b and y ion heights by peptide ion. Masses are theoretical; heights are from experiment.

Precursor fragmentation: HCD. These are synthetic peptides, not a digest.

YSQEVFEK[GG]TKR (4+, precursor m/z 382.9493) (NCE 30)
175.119,18% y_1
251.103,6% b_2
303.214,6% y_2
308.175,2% y_6^3
323.703,15% y_4^2
379.161,10% b_3
388.225,26% y_5^2
404.262,23% y_3
461.759,100% y_6^2
508.204,24% b_4
511.293,6% y_7^2
575.814,3% y_8^2
607.272,1% b_5
646.399,29% y_4
775.442,17% y_5
922.510,3% y_6

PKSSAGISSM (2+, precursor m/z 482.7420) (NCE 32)
150.058,100% y_1
226.155,26% b_2
237.090,77% y_2
313.187,8% b_3
321.184,3% b_7^2
324.122,13% y_3
364.701,4% b_8^2
400.219,5% b_4
408.217,3% b_9^2
471.256,8% b_5
528.278,24% b_6
641.362,46% b_7
728.394,23% b_8
815.426,12% b_9
867.424,4% y_9

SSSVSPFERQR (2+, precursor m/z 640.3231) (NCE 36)
175.071,69% b_2
175.119,83% y_1
262.103,66% b_3
303.178,51% y_2
361.172,17% b_4
416.725,100% y_6^2
448.204,11% b_5
459.279,51% y_3
460.241,77% y_7^2
509.775,17% y_8^2
553.291,57% y_9^2
588.321,9% y_4
596.807,34% y_10^2
735.390,14% y_5
832.442,97% y_6
919.474,77% y_7
977.469,34% b_9
1018.543,14% y_8
1105.527,31% b_10

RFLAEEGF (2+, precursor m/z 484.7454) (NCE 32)
166.086,100% y_1
223.108,53% y_2
304.177,3% b_2
417.261,12% b_3
488.298,32% b_4
617.341,72% b_5
746.383,53% b_6
803.405,68% b_7

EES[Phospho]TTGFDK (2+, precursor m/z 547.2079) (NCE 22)
147.113,20% y_1
259.092,16% b_2
262.140,57% y_2
409.208,20% y_3
418.165,6% y_7^2
426.091,3% b_3
466.230,100% y_4
482.687,4% y_8^2
567.277,78% y_5
668.325,18% y_6
835.323,38% y_7
947.303,2% b_8
964.366,1% y_8

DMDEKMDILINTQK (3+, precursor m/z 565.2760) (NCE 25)
147.113,9% y_1
247.075,13% b_2
275.171,3% y_2
302.177,9% y_5^2
358.719,14% y_6^2
362.102,3% b_3
376.219,9% y_3
433.157,6% b_7^2
489.699,4% b_8^2
490.262,54% y_4
491.144,3% b_4
546.241,1% b_9^2
602.342,9% y_10^2
603.346,100% y_5
619.239,9% b_5
666.863,10% y_11^2
716.430,46% y_6
724.377,78% y_12^2
750.280,3% b_6
789.897,3% y_13^2
829.514,4% y_7
865.307,41% b_7
944.541,6% y_8
978.391,51% b_8
1075.582,3% y_9
1091.475,17% b_9

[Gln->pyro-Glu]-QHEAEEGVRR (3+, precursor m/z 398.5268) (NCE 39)
166.114,2% y_2^2
175.119,50% y_1
244.159,40% y_4^2
249.098,100% b_2
308.680,26% y_5^2
373.201,8% y_6^2
378.141,27% b_3
408.720,47% y_7^2
449.178,11% b_4
473.241,33% y_8^2
487.310,5% y_4
616.353,2% y_5

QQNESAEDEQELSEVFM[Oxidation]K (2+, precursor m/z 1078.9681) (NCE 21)
147.113,12% y_1
257.124,28% b_2
294.148,32% y_2
371.167,8% b_3
441.217,100% y_3
500.210,16% b_4
540.285,40% y_4
587.242,12% b_5
658.279,8% b_6
669.328,28% y_5
756.360,68% y_6
787.322,12% b_7
869.444,28% y_7
893.888,4% y_15^2
902.349,12% b_8
950.909,8% y_16^2
998.486,28% y_8
1031.391,8% b_9
1126.545,20% y_9
1159.450,4% b_10
1255.588,20% y_10
1288.492,8% b_11
1370.614,36% y_11
1401.576,12% b_12
1499.657,24% y_12
1570.694,20% y_13
1617.651,4% b_14
1657.726,20% y_14
1716.719,8% b_15
1786.769,4% y_15
1900.812,12% y_16

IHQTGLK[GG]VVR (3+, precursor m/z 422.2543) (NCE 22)
175.119,23% y_1
187.132,2% y_3^2
251.150,27% b_2
269.143,3% b_5^2
274.187,38% y_2
308.200,65% y_4^2
325.685,2% b_6^2
364.742,18% y_5^2
373.256,100% y_3
379.209,13% b_3
393.253,8% y_6^2
443.777,5% y_7^2
446.754,41% b_7^2
480.257,7% b_4
496.288,12% b_8^2
507.806,14% y_8^2
537.278,33% b_5
545.822,5% b_9^2
576.336,46% y_9^2
615.394,35% y_4
650.362,35% b_6
728.478,3% y_5
785.499,2% y_6
886.547,1% y_7
892.500,2% b_7

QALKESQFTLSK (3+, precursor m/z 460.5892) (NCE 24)
147.113,16% y_1
200.103,7% b_2
224.642,4% y_4^2
234.145,32% y_2
298.176,14% y_5^2
347.229,27% y_3
362.205,6% y_6^2
405.721,2% y_7^2
448.277,70% y_4
517.269,2% b_9^2
534.290,31% y_9^2
573.811,1% b_10^2
590.832,38% y_10^2
595.345,100% y_5
617.327,7% b_11^2
626.351,25% y_11^2
657.357,23% b_6
723.404,8% y_6
810.436,7% y_7
939.478,12% y_8